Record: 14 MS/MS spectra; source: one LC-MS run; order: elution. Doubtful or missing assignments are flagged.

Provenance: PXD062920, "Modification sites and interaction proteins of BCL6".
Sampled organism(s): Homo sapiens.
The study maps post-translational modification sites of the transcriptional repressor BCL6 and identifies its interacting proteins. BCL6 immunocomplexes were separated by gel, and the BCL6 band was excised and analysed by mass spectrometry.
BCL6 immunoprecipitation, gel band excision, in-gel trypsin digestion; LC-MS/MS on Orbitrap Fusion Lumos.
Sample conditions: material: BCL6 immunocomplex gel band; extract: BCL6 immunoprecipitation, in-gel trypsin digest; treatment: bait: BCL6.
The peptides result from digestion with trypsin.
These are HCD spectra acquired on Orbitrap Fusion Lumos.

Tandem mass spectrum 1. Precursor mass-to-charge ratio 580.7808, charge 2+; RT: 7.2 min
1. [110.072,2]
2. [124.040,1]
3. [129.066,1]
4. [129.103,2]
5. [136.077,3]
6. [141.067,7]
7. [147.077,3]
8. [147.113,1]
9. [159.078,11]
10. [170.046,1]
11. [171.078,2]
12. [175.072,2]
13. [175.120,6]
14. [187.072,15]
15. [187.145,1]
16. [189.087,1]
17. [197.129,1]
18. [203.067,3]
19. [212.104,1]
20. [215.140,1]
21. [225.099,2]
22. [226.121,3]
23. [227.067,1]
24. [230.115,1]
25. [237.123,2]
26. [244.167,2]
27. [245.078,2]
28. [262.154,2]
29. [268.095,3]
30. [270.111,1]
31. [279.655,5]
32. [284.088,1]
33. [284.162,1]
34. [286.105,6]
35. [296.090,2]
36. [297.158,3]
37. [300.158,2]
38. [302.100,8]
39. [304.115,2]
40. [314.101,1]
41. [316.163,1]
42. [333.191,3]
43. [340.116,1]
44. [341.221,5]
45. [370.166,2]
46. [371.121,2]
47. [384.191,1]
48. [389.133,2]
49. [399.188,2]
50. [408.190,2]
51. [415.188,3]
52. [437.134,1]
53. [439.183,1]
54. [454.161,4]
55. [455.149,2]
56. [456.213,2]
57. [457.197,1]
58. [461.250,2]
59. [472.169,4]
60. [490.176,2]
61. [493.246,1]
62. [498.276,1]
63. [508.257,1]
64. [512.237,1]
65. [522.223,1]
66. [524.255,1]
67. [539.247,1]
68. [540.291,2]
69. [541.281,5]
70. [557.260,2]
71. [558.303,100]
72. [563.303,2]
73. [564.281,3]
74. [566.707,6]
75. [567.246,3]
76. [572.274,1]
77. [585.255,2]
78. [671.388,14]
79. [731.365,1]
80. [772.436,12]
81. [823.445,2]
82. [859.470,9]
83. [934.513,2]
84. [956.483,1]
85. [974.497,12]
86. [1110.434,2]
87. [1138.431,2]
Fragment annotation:
ion	m/z
y(1)	175.120
y(2)	262.154
y(3)	333.191
y(4)	461.250
y(5)	558.303
y(5)++	279.655
y(6)	671.388
y(7)	772.436
y(8)	859.470
y(9)	974.497
b(2)	187.072
b(3)	302.100
b(4)	389.133
b(5)	490.176
y(3)-NH3	316.163
y(5)-H2O	540.291
y(5)-NH3	541.281
y(9)-H2O	956.483
b(3)-H2O	284.088
b(4)-H2O	371.121
b(5)-H2O	472.169
b(6)-H2O	585.255
a(2)	159.078
precursor-NH3++	572.274
ST-H2O internal	171.078
DS-CO internal	175.072
TI-CO internal	187.145
ST internal	189.087
TI-H2O internal	197.129
DS internal	203.067
TI internal	215.140
PQ internal	226.121
ED-H2O internal	227.067
ED internal	245.078
DST-H2O internal	286.105
PQA internal	297.158
DST internal	304.115
PQAS internal	384.191
Proposed sequence: GEDSTIPQASR
Probability correct: 99%
Could also be: n/a
Measured neutral mass: 1159.547 Da

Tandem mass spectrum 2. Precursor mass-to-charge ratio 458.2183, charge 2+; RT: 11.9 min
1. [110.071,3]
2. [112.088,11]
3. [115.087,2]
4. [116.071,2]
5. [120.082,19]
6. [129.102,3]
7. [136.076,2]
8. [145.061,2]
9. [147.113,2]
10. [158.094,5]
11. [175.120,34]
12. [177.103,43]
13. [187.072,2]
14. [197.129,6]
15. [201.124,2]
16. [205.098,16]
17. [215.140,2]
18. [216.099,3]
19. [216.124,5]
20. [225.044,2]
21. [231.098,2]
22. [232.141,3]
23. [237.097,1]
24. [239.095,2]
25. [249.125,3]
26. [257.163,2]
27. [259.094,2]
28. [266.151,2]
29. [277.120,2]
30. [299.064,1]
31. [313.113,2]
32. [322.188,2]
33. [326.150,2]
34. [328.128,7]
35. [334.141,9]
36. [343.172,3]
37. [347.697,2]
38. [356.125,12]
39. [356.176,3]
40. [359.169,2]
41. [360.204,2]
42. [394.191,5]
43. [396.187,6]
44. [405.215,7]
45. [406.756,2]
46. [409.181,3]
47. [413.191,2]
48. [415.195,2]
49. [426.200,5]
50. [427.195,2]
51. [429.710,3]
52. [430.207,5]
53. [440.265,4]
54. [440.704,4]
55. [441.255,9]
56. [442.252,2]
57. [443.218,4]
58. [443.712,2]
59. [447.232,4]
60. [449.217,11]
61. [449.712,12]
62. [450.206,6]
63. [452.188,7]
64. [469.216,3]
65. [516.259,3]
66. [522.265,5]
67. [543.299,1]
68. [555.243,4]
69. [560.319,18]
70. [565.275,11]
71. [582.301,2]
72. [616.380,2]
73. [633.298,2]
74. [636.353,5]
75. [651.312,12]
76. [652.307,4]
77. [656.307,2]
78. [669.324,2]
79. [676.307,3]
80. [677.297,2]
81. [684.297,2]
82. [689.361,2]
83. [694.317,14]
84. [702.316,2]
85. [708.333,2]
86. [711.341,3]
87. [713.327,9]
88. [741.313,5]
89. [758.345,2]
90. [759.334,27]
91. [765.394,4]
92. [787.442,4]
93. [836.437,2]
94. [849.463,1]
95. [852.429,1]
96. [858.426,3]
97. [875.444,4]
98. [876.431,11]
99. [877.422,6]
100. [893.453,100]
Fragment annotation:
ion	m/z
y(1)	175.120
y(2)	232.141
y(3)	360.204
y(4)	447.232
y(5)	560.319
y(6)	711.341
y(6)++	356.176
y(7)	858.426
y(7)++	429.710
b(2)	205.098
b(3)	356.125
b(4)	469.216
b(6)	684.297
b(7)	741.313
y(1)-NH3	158.094
y(3)-NH3	343.172
y(4)-NH3	430.207
y(5)-NH3	543.299
y(6)-NH3	694.317
a(2)	177.103
a(3)	328.128
a(6)	656.307
a(7)	713.327
precursor-H2O++	449.217
precursor-NH3++	449.712
Imm-R-NH3	112.088
Imm-F	120.082
Proposed sequence: GFEISQGR with a sodium ion in place of a proton (+21.982 Da) (unlocalised)
Probability correct: 90%
Could also be: n/a
Measured neutral mass: 914.422 Da

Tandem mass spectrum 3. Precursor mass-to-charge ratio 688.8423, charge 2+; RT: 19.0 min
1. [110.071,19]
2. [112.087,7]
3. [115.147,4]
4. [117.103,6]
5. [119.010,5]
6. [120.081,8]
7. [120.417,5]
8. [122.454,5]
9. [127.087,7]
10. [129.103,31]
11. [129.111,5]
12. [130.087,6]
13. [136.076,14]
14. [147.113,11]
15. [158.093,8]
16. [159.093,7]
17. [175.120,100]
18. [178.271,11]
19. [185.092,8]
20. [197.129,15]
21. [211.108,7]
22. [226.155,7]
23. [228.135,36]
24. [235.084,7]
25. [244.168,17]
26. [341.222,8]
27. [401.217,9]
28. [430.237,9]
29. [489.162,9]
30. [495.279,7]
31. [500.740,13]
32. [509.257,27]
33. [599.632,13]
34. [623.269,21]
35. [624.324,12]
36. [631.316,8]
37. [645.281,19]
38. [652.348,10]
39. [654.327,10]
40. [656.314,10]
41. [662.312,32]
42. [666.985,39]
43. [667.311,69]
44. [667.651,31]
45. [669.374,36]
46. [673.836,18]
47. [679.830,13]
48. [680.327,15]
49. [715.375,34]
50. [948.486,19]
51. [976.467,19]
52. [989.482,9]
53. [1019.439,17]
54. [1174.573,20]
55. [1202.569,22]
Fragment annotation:
ion	m/z
y(1)	175.120
y(3)	401.217
y(7)	715.375
b(2)	228.135
b(3)	341.222
b(6)	662.312
b(10)	976.467
b(12)	1202.569
y(1)-NH3	158.093
y(10)-NH3	1019.439
b(2)-NH3	211.108
b(6)-NH3	645.281
a(12)	1174.573
precursor-H2O++	679.830
precursor-NH3++	680.327
Imm-R-NH3	112.087
Proposed sequence: VQISPDSGGLPER with a sodium ion in place of a proton (+21.982 Da); the site is not settled
Probability correct: 30%
Could also be: n/a
Measured neutral mass: 1375.670 Da

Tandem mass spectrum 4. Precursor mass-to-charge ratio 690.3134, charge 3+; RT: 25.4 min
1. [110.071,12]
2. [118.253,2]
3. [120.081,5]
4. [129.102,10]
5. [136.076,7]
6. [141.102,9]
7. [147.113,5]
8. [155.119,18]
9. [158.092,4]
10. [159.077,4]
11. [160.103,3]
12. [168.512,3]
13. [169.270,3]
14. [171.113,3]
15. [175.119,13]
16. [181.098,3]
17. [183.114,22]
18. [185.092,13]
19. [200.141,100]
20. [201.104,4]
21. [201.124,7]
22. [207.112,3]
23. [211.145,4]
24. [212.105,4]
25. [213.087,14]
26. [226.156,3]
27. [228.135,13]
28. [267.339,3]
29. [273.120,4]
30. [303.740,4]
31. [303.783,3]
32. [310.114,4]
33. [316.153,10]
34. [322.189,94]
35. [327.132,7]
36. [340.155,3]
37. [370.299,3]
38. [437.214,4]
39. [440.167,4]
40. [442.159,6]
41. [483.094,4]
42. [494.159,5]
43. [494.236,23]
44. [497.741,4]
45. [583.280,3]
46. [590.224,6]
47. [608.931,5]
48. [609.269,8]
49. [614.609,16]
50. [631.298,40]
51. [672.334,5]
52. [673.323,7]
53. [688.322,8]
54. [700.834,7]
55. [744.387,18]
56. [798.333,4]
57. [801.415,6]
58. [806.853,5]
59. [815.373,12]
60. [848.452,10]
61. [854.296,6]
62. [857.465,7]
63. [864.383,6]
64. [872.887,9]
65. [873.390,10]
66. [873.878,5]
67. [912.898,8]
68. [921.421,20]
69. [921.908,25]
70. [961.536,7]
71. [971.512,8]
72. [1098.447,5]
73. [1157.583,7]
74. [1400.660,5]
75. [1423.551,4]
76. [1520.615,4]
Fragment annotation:
ion	m/z
y(1)	175.119
y(2)	322.189
y(3)	437.214
y(4)	494.236
y(5)	631.298
y(5)++	316.153
y(6)	744.387
y(7)	857.465
y(8)	971.512
y(9)	1157.583
y(11)	1400.660
y(11)++	700.834
y(13)++	815.373
y(14)++	872.887
y(15)++	921.421
y(15)+++	614.609
b(2)	228.135
b(9)	1098.447
y(1)-NH3	158.092
y(13)-NH3++	806.853
y(14)-NH3++	864.383
y(15)-NH3++	912.898
a(2)	200.141
PD-CO internal	185.092
LP internal	211.145
PD internal	213.087
HGD internal	310.114
PDN internal	327.132
PDND internal	442.159
Imm-H	110.071
Imm-F	120.081
y(14)++ isotope	873.390
Proposed sequence: NLPDNDNEE[Carbamidomethyl]NLIHGDFR
Probability correct: 80%
Could also be: NLPDNDNE[Carbamidomethyl]ENLIHGDFR, probability 5%
Too few site-determining ions to place the modification firmly.
Measured neutral mass: 2067.918 Da

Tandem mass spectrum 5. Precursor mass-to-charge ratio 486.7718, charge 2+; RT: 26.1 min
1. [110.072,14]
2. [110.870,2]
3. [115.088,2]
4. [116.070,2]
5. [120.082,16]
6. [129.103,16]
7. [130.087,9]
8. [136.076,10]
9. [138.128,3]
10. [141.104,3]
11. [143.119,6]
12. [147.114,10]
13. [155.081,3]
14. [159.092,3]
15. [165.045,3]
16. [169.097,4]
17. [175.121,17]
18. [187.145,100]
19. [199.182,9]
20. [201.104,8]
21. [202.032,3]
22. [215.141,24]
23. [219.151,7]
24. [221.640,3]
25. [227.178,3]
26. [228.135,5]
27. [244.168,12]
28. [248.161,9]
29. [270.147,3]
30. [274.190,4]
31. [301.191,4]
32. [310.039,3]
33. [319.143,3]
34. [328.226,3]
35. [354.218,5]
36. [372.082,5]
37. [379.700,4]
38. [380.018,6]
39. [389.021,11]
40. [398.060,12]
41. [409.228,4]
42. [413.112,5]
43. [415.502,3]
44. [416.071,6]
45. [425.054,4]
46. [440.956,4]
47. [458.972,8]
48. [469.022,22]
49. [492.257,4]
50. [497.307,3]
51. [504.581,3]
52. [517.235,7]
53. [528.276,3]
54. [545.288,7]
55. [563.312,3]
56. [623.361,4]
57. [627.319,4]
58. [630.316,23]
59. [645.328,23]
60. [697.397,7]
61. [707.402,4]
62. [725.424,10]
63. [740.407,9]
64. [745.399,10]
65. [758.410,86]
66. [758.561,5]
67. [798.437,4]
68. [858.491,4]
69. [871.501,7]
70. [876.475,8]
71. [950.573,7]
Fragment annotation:
ion	m/z
y(1)	147.114
y(2)	248.161
y(5)	645.328
y(6)	758.410
y(7)	871.501
b(2)	215.141
b(3)	328.226
y(1)-H2O	129.103
y(1)-NH3	130.087
y(5)-H2O	627.319
y(6)-H2O	740.407
a(2)	187.145
II-CO internal	199.182
II internal	227.178
Imm-F	120.082
Proposed sequence: TIIFVETK and a sodium ion in place of a proton (+21.982 Da), position not fixed by the fragments
Probability correct: 90%
Could also be: n/a
Measured neutral mass: 971.529 Da

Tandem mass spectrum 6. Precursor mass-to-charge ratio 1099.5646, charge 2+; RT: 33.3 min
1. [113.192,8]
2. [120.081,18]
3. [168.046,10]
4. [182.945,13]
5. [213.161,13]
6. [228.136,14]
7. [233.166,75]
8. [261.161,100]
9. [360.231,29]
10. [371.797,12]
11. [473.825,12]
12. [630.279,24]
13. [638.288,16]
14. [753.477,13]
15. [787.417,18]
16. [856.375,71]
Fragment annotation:
ion	m/z
y(6)	630.279
y(8)	856.375
b(2)	261.161
b(3)	360.231
a(2)	233.166
IV internal	213.161
LN internal	228.136
Imm-F	120.081
Proposed sequence: FIVLNSLNQNAKPEGPEQAE
Probability correct: 60%
Could also be: n/a
Measured neutral mass: 2197.115 Da

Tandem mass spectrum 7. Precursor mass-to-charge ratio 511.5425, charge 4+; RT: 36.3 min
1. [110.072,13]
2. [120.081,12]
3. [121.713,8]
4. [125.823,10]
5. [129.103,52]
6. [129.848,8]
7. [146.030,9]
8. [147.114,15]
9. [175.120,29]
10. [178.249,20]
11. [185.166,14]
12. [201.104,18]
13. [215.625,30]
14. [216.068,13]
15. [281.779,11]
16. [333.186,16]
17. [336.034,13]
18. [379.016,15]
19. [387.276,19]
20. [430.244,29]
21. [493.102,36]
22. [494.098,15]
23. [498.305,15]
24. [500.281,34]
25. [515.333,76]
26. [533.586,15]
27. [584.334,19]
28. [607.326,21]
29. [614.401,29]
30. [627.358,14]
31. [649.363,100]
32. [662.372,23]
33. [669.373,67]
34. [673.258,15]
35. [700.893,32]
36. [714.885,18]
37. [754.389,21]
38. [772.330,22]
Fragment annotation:
ion	m/z
y(1)	175.120
y(3)	387.276
y(4)	515.333
y(5)	614.401
y(7)++	430.244
b(8)++	500.281
b(11)++	649.363
b(12)++	714.885
y(4)-NH3	498.305
Imm-F	120.081
Proposed sequence: RSFRPNLQLANMVQVIR via the M+1 peak
Probability correct: 90%
Could also be: n/a
Measured neutral mass: 2042.141 Da (M+1 peak)

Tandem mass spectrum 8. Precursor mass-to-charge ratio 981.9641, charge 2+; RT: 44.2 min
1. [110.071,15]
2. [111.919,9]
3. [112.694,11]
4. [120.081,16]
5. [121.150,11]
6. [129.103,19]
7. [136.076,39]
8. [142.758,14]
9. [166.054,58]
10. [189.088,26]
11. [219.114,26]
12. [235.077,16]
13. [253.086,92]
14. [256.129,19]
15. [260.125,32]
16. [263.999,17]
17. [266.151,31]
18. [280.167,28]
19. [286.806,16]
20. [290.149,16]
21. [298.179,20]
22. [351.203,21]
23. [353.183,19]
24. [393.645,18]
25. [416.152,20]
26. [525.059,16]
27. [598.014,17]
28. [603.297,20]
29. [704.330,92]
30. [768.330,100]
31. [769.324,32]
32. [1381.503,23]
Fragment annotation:
ion	m/z
y(1)	166.054
y(2)	253.086
y(3)	416.152
y(7)	768.330
b(2)	219.114
b(3)	290.149
y(2)-CH4SO	189.088
y(2)-H2O	235.077
y(7)-CH4SO	704.330
APS internal	256.129
PPA internal	266.151
PSL-H2O internal	280.167
PSL internal	298.179
PPAS internal	353.183
Imm-F	120.081
Imm-Y	136.076
Proposed sequence: AFAPSLYSGLSTPPASYSM[Oxidation]
Probability correct: 85%
Could also be: n/a
Measured neutral mass: 1961.914 Da

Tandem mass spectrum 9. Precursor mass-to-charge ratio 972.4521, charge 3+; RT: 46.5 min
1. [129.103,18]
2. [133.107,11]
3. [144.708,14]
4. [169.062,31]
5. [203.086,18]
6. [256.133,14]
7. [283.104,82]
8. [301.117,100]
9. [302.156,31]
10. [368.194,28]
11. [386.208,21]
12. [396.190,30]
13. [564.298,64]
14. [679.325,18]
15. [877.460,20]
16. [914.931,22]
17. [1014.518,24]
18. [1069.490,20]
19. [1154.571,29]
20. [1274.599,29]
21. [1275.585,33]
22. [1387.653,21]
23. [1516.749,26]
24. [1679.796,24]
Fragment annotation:
ion	m/z
y(4)	564.298
y(5)	679.325
y(7)	877.460
y(8)	1014.518
y(10)	1274.599
b(3)	301.117
y(1)-H2O	129.103
b(2)-H2O	169.062
b(3)-H2O	283.104
b(4)-H2O	396.190
MA internal	203.086
MAV internal	302.156
Proposed sequence: EGNIMAVM[Oxidation]ATAMYLQMEHVVDTC[Carbamidomethyl]RK via the M+1 peak
Probability correct: 40%
Could also be: EGNIMAVMATAM[Oxidation]YLQMEHVVDTC[Carbamidomethyl]RK via the M+1 peak, probability 25%; EGNIM[Oxidation]AVMATAMYLQMEHVVDTC[Carbamidomethyl]RK via the M+1 peak, probability 15%
Too few site-determining ions to place the modification firmly.
Measured neutral mass: 2914.334 Da (M+1 peak)

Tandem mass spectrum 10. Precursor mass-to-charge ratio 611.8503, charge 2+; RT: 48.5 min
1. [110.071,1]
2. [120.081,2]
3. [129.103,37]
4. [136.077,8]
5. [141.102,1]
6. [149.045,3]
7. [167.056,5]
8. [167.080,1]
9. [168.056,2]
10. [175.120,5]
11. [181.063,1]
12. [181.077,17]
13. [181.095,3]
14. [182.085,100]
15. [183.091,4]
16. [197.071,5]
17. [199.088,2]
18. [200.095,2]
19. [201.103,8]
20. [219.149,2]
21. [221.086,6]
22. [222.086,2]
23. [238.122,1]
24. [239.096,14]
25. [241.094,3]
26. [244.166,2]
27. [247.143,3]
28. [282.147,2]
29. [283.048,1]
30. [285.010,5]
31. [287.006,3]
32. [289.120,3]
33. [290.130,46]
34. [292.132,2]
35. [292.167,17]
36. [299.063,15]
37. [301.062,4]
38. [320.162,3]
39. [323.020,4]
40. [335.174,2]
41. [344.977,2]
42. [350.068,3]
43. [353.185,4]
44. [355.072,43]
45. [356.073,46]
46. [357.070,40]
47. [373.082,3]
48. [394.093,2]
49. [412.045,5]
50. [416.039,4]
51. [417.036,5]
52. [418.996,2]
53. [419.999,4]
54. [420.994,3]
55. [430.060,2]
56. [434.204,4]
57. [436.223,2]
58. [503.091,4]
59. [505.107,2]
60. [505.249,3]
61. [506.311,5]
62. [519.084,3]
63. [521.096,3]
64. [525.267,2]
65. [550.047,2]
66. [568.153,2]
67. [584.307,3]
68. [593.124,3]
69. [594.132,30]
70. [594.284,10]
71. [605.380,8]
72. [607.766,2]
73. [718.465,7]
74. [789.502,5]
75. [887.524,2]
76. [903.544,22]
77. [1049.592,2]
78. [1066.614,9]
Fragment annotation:
ion	m/z
y(1)	175.120
y(4)	506.311
y(5)	605.380
y(6)	718.465
y(7)	789.502
y(8)	903.544
y(9)	1066.614
b(2)	320.162
b(3)	434.204
y(9)-NH3	1049.592
a(1)	129.103
a(2)	292.167
Imm-F	120.081
Imm-Y	136.077
Proposed sequence: [Carbamidomethyl]-VYNALVAFIR
Probability correct: 75%
Could also be: n/a
Measured neutral mass: 1221.686 Da

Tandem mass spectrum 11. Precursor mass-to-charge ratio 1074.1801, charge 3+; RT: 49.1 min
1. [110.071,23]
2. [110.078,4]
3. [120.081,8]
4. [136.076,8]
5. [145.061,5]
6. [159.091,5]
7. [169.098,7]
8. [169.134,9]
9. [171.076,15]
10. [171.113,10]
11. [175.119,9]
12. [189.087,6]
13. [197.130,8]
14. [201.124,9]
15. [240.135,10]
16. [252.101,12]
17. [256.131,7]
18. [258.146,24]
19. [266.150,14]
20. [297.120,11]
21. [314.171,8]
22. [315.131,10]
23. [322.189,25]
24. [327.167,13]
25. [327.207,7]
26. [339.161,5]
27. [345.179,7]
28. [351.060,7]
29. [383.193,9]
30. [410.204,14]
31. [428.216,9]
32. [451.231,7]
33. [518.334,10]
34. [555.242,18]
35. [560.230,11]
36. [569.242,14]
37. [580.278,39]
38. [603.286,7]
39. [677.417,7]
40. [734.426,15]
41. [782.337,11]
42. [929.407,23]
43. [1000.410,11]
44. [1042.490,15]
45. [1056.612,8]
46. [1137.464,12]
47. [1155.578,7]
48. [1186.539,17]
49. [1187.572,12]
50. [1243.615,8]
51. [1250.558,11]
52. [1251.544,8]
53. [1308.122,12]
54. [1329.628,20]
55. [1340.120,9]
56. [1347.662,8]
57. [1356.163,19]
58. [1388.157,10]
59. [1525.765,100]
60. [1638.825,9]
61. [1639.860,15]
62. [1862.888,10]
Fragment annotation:
ion	m/z
y(1)	175.119
y(2)	322.189
y(3)	451.231
y(4)	580.278
y(6)	782.337
y(7)	929.407
y(8)	1042.490
y(9)	1155.578
y(11)	1329.628
y(13)	1525.765
y(24)++	1388.157
b(2)	145.061
b(3)	258.146
b(4)	345.179
y(24)-CH4SO++	1356.163
b(3)-H2O	240.135
b(4)-H2O	327.167
b(5)-H2O	428.216
PA internal	169.098
PV-CO internal	169.134
ST-H2O internal	171.076
GL internal	171.113
ST internal	189.087
PV internal	197.130
LS internal	201.124
PAS internal	256.131
PPA internal	266.150
STPP internal	383.193
Imm-H	110.071
Imm-F	120.081
Imm-Y	136.076
Proposed sequence: SGLSTPPASYSM[Oxidation]YSHLPVSSLLFSDEEFR
Probability correct: 90%
Could also be: n/a
Measured neutral mass: 3219.518 Da

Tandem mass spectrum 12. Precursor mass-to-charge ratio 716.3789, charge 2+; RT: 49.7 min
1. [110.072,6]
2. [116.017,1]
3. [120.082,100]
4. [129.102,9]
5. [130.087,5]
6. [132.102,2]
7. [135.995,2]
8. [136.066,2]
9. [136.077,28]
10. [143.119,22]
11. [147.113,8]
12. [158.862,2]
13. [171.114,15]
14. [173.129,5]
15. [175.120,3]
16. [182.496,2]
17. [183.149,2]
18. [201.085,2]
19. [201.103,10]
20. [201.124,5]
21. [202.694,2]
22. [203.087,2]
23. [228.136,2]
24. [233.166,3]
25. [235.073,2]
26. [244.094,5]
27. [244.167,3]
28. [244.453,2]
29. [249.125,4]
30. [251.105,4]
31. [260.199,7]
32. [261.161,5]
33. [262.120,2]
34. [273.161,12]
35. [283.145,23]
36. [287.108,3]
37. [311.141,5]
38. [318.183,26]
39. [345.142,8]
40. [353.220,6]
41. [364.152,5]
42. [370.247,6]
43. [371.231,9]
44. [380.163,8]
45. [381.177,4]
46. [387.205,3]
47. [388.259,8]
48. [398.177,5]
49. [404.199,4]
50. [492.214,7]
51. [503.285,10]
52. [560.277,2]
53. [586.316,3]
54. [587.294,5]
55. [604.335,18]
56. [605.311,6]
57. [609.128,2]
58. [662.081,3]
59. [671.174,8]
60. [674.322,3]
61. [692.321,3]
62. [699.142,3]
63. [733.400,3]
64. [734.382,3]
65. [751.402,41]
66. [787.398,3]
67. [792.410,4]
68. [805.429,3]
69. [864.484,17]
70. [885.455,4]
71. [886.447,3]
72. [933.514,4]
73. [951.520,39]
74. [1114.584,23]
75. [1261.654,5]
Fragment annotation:
ion	m/z
y(1)	147.113
y(2)	260.199
y(3)	388.259
y(4)	503.285
y(5)	604.335
y(6)	751.402
y(7)	864.484
y(8)	951.520
y(9)	1114.584
y(10)	1261.654
b(2)	171.114
b(3)	318.183
y(1)-H2O	129.102
y(1)-NH3	130.087
y(3)-H2O	370.247
y(3)-NH3	371.231
y(6)-NH3	734.382
y(8)-H2O	933.514
a(2)	143.119
SI-CO internal	173.129
SI internal	201.124
LF-CO internal	233.166
DQ internal	244.094
FT internal	249.125
YS internal	251.105
LF internal	261.161
FY-CO internal	283.145
FY internal	311.141
TDQ internal	345.142
FTD internal	364.152
FTDQ internal	492.214
Imm-F	120.082
Imm-Y	136.077
Proposed sequence: GLFYSIFTDQLK
Probability correct: 99%
Could also be: n/a
Measured neutral mass: 1430.743 Da

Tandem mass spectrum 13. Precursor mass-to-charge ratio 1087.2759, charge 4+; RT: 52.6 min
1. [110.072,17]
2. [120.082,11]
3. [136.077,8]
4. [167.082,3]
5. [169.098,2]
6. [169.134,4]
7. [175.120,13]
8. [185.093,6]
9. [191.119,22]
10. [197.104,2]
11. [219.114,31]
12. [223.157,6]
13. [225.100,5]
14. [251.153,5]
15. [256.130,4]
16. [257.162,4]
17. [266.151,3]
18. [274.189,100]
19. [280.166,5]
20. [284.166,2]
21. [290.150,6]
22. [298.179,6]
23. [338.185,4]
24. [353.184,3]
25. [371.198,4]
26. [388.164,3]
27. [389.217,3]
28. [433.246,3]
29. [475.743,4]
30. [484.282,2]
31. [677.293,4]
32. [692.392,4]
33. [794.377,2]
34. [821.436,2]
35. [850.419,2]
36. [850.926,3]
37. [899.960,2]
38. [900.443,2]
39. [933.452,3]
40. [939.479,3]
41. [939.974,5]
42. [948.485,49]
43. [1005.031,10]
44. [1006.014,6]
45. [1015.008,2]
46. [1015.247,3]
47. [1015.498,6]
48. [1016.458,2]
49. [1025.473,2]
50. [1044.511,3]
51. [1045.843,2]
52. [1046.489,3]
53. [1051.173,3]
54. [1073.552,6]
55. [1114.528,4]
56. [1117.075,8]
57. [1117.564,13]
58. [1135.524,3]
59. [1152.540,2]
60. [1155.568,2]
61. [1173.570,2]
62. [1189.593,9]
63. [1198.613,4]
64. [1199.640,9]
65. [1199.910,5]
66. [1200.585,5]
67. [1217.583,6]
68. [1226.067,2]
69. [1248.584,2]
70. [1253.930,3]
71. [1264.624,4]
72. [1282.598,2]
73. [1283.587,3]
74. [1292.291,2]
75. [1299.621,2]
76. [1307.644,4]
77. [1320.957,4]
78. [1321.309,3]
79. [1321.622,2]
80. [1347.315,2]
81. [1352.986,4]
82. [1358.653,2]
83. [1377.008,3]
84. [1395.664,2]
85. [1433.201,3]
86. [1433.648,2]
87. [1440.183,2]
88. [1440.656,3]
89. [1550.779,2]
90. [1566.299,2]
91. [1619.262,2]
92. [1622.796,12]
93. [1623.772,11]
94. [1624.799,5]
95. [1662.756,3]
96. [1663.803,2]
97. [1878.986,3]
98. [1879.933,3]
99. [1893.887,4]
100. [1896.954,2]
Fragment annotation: no ion series assigned
Proposed sequence: unidentified
Measured neutral mass: 4345.074 Da

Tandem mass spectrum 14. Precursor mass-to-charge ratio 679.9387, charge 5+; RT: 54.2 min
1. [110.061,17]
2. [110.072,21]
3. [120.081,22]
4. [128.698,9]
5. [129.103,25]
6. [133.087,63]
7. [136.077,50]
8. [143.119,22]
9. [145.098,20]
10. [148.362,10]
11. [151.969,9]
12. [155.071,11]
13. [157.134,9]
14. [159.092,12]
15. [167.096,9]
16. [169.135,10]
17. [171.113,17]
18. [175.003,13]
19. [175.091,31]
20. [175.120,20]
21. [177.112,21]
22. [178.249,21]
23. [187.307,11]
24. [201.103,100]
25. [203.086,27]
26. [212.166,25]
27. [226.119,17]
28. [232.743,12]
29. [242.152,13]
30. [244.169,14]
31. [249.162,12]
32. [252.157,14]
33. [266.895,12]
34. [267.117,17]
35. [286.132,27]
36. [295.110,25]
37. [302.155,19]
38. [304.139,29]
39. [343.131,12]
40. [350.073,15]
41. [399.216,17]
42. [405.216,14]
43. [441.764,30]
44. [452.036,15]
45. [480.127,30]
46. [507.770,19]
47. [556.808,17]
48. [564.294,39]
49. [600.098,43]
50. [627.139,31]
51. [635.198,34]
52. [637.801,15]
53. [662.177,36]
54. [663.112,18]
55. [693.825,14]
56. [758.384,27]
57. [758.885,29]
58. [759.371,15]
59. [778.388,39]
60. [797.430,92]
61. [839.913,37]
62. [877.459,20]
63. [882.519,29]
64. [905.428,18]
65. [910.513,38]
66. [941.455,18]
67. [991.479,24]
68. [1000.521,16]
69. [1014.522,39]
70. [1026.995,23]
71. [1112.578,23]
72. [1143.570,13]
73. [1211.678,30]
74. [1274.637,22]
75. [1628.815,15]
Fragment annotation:
ion	m/z
y(4)	564.294
y(6)	778.388
y(7)	877.459
y(8)	1014.522
y(8)++	507.770
y(9)	1143.570
y(10)++	637.801
y(12)++	758.384
y(13)++	839.913
y(14)++	905.428
y(16)++	991.479
y(17)++	1026.995
b(4)++	249.162
b(7)	797.430
b(7)++	399.216
b(8)	910.513
b(10)	1112.578
b(10)++	556.808
b(11)	1211.678
y(1)-H2O	129.103
a(8)	882.519
MAV internal	302.155
YLQ internal	405.216
Imm-H	110.072
Imm-Y	136.077
y(12)++ isotope	758.885
Proposed sequence: LNLREGNIMAVMATAMYLQMEHVVDTC[Carbamidomethyl]RK via the M+1 peak
Probability correct: 99%
Could also be: n/a
Measured neutral mass: 3394.657 Da (M+1 peak)